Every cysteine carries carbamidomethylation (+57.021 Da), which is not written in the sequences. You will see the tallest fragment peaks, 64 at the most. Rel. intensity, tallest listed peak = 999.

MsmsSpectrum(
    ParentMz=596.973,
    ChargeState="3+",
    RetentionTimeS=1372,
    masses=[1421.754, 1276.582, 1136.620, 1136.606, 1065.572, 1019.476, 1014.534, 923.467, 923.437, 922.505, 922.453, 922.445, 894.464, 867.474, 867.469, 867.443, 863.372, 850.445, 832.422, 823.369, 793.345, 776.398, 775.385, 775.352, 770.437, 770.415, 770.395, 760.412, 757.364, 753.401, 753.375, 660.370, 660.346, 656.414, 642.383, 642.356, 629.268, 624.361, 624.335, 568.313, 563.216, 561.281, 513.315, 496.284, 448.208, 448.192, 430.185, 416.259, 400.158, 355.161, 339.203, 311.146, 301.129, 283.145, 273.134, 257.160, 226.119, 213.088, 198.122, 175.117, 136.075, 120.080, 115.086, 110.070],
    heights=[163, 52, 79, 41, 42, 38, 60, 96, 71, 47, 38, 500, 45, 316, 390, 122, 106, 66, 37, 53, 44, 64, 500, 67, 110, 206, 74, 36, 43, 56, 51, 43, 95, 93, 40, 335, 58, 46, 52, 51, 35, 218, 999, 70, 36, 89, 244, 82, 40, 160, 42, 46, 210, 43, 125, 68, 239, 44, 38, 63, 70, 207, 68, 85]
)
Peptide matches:
- HYFLVDFPQEPGALR (0.99)
Modifications: none
Chemical formula: C85H121N21O22
Monoisotopic mass: 1787.8995 Da
Intensity explained: 69%
Backbone bonds with an ion: 11 of 14
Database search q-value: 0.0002
Order taken from the database: H1-Y2, G12-L14
Annotation: 175.12 = y1; 416.26 = y4; 513.32 = y5; 257.16 = y5 2+; 642.36 = y6; 770.42 = y7; 867.47 = y8; 1014.53 = y9; 301.13 = b2; 448.19 = b3; 561.28 = b4; 660.35 = b5; 775.39 = b6; 922.45 = b7; 1276.58 = b10; 496.28 = y5-NH3; 624.34 = y6-H2O; 850.45 = y8-NH3; 430.19 = b3-H2O; 757.36 = b6-H2O; 273.13 = a2; 198.12 = int(PQ-CO); 226.12 = int(PQ); 339.20 = int(PGAL); 355.16 = int(PQE); 110.07 = imm H; 120.08 = imm F; 136.08 = imm Y

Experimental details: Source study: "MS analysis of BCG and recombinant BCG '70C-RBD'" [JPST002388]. The study checks expression of a recombinant fusion protein (MPB70 C-terminal region with the SARS-CoV-2 spike receptor-binding domain) in Mycobacterium bovis BCG. Culture filtrate and cell lysate of parental BCG and recombinant BCG 70C-RBD were separated by SDS-PAGE, and bands near 40 and 60 kDa were analysed by LC-MS/MS. The sample: organism: Mycobacterium bovis BCG; medium: Sauton medium; extract: SDS-PAGE gel band, in-gel trypsin digest. Proteins were cut into peptides with trypsin. Instrument for these spectra: TripleTOF 5600.